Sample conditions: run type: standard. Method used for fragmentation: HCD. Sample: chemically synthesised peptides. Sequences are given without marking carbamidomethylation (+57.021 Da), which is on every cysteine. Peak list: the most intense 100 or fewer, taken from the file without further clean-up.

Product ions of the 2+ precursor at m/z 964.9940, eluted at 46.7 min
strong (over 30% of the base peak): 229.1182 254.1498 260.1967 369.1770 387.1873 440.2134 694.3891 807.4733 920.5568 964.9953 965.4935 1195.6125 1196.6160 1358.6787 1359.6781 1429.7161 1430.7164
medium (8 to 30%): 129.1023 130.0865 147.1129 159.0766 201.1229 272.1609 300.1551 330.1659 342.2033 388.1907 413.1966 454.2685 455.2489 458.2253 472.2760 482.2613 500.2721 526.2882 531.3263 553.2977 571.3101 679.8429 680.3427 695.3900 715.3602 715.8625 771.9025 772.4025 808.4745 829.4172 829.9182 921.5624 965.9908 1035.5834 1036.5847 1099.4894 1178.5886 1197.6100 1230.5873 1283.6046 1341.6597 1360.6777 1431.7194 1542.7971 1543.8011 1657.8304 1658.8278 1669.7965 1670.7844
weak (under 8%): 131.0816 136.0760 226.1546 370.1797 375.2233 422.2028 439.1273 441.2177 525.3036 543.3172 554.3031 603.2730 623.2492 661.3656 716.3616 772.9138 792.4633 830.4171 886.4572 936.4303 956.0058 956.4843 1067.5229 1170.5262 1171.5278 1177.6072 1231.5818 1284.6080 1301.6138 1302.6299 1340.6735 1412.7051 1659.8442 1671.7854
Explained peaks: 129.1023 -> y1-H2O, 130.0865 -> y1-NH3, 131.0816 -> a2, 136.0760 -> Y immonium, 147.1129 -> y1, 159.0766 -> b2, 201.1229 -> ID-CO internal, 229.1182 -> ID internal, 254.1498 -> b3-H2O, 260.1967 -> y2, 272.1609 -> b3, 300.1551 -> DLA internal, 330.1659 -> TID internal, 342.2033 -> IDL internal, 369.1770 -> b4-H2O, 370.1797 -> b4-H2O isotope, 375.2233 -> y3, 387.1873 -> b4, 388.1907 -> b4 isotope, 439.1273 -> YCD internal, 472.2760 -> a5, 482.2613 -> b5-H2O, 500.2721 -> b5, 531.3263 -> y4, 543.3172 -> a6, 553.2977 -> b6-H2O, 554.3031 -> b6-H2O isotope, 571.3101 -> b6, 679.8429 -> y10++, 680.3427 -> y10++ isotope, 694.3891 -> y5, 695.3900 -> y5 isotope, 715.3602 -> y11++, 715.8625 -> y11++ isotope, 716.3616 -> y11++ 2nd isotope, 771.9025 -> y12++, 772.4025 -> y12++ isotope, 807.4733 -> y6, 808.4745 -> y6 isotope, 829.4172 -> y13++, 829.9182 -> y13++ isotope, 830.4171 -> y13++ 2nd isotope, 920.5568 -> y7, 921.5624 -> y7 isotope, 956.4843 -> prec-NH3++, 964.9953 -> prec++, 965.4935 -> prec++ isotope, 965.9908 -> prec++ 2nd isotope, 1035.5834 -> y8, 1036.5847 -> y8 isotope, 1177.6072 -> y9-H2O, 1178.5886 -> y9-NH3, 1195.6125 -> y9, 1196.6160 -> y9 isotope, 1197.6100 -> y9 2nd isotope, 1340.6735 -> y10-H2O, 1341.6597 -> y10-NH3, 1358.6787 -> y10, 1359.6781 -> y10 isotope, 1360.6777 -> y10 2nd isotope, 1429.7161 -> y11, 1430.7164 -> y11 isotope, 1431.7194 -> y11 2nd isotope, 1542.7971 -> y12, 1543.8011 -> y12 isotope, 1657.8304 -> y13, 1658.8278 -> y13 isotope, 1659.8442 -> y13 2nd isotope, 1669.7965 -> b14
Sequence: GTIDLAYCDILYRDLK
Chance of being right: 99%
Not ruled out: -
Modified residues: only the fixed ones
Formula: C86H137N21O27S
Bonds covered: 14 of 15
Order not shown by the fragments: G1-T2